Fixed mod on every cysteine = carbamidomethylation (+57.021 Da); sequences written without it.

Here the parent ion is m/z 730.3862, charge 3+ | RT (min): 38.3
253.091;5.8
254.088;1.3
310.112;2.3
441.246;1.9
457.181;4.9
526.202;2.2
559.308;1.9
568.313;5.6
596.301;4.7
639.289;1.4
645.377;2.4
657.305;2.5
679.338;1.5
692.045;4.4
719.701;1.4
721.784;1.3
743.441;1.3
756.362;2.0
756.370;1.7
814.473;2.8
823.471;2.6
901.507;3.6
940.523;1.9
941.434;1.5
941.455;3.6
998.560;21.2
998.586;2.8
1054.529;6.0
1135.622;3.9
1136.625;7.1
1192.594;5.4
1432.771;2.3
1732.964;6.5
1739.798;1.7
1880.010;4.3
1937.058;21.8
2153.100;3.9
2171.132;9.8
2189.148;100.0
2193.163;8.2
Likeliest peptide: DHGFSLVNAIHPSAVVSPSVR (prob. 99%)
Modified residues: none; Monoisotopic mass: 2188.1389 Da; Error: -1.0 ppm; Explained intensity: 81%; Protein: UDP-perosamine 4-acetyl transferase PerB (perB, A0A0H3C781); Location: 88-108; Precursor neutral mass: 2188.137 Da
Annotated peaks:
2189.15  parent
1937.06  y19
998.56  y10
1732.96  y17
1054.53  b10
253.09  b2
568.31  y11^2+
457.18  b4
596.30  b11^2+
692.05  y20^3+
1880.01  y18
1135.62  y11
901.51  y9
941.46  b9
814.47  y8
823.47  y16^2+
657.31  b6
310.11  b3
526.20  b5-18
441.25  y4-17
559.31  y11-18^2+
940.52  y18^2+
756.37  b7
679.34  b13-18^2+
639.29  b6-18
743.44  y7

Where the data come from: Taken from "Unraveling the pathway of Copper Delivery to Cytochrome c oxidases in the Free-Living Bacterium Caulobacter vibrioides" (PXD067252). Sample species: Caulobacter vibrioides NA1000. The sample: strain: NA1000; material: whole cells. The digesting enzyme was trypsin. These spectra were measured on timsTOF Pro.